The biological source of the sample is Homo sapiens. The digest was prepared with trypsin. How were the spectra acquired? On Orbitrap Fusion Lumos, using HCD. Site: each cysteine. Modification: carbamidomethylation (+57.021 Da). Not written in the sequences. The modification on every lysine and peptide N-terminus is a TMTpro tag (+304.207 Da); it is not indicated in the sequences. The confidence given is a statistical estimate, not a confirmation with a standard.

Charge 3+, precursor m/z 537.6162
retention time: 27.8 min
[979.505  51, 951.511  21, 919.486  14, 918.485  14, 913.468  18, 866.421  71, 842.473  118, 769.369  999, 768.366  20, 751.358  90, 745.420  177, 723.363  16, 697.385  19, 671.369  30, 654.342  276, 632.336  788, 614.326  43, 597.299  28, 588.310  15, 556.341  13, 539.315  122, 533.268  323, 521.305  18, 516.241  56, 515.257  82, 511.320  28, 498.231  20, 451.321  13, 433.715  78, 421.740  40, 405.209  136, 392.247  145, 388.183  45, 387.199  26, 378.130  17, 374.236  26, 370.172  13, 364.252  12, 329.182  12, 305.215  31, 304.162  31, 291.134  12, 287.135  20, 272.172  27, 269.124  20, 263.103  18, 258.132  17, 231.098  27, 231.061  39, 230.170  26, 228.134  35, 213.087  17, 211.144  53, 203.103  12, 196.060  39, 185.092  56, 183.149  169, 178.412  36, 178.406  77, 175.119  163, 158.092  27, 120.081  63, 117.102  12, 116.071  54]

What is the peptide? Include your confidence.
  SFDDPIVQTER	confident, 99%

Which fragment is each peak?
175.119 -> y1+; 304.162 -> y2+; 405.209 -> y3+; 533.268 -> y4+; 632.336 -> y5+; 745.420 -> y6+; 842.473 -> y7+; 421.740 -> y7++; 392.247 -> b1+; 539.315 -> b2+; 654.342 -> b3+; 769.369 -> b4+; 866.421 -> b5+; 979.505 -> b6+; 158.092 -> y1-NH3+; 287.135 -> y2-NH3+; 387.199 -> y3-H2O+; 388.183 -> y3-NH3+; 515.257 -> y4-H2O+; 516.241 -> y4-NH3+; 258.132 -> y4-H2O++; 614.326 -> y5-H2O+; 521.305 -> b2-H2O+; 751.358 -> b4-H2O+; 364.252 -> a1+; 511.320 -> a2+; 951.511 -> a6+; 183.149 -> int PI-CO; 185.092 -> int DP-CO; 203.103 -> int TE-CO; 211.144 -> int PI; 213.087 -> int DP; 228.134 -> int VQ; 231.061 -> int DD; 231.098 -> int TE; 263.103 -> int FD; 329.182 -> int VQT; 378.130 -> int FDD; 120.081 -> immonium F; 305.215 -> intact tag